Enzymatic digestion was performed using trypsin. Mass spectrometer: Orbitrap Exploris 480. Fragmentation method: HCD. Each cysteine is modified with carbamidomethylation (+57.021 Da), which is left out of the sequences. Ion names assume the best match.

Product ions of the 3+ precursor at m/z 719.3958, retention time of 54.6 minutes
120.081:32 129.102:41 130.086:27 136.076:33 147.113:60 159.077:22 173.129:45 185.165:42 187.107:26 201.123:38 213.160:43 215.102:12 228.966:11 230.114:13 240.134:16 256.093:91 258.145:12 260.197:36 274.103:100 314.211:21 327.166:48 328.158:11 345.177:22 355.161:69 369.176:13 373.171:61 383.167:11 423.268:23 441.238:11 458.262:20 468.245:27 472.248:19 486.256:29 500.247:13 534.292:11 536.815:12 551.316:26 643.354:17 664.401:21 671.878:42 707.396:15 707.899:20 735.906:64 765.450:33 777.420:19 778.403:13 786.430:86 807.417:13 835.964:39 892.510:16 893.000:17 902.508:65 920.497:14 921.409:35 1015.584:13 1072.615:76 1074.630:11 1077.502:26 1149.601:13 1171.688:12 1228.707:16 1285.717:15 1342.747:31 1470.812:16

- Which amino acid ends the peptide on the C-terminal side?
  K, lysine.

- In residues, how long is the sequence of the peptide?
  22 residues.

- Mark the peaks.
  129.10 = y1-H2O; 130.09 = y1-NH3; 136.08 = immonium Y; 147.11 = y1; 159.08 = int(TG); 173.13 = int(TV-CO); 185.17 = int(VL-CO); 201.12 = int(TV); 213.16 = int(VL); 230.11 = int(TGA); 240.13 = int(VTG-H2O); 256.09 = b3-H2O; 258.15 = int(VTG); 260.20 = y2; 274.10 = b3; 345.18 = a4; 355.16 = b4-H2O; 373.17 = b4; 458.26 = a5; 468.25 = b5-H2O; 486.26 = b5; 534.29 = y4-NH3; 536.82 = y9++; 551.32 = y4; 664.40 = y5; 671.88 = y13++; 707.40 = y14++; 707.90 = y14++ M+1; 735.91 = y15++; 765.45 = y6; 777.42 = y16-H2O++; 786.43 = y16++; 835.96 = y17++; 892.51 = y18++; 902.51 = y7; 1015.58 = y8; 1072.62 = y9; 1171.69 = y10; 1228.71 = y11; 1285.72 = y12; 1342.75 = y13; 1470.81 = y15

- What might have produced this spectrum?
  GDTVLVTGAGGGVGIHTIQYLK
Estimated confidence: 0.99

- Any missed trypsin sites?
  No missed cleavages.

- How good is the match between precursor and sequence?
  With a calculated m/z of 719.3952, the error comes to +0.9 ppm.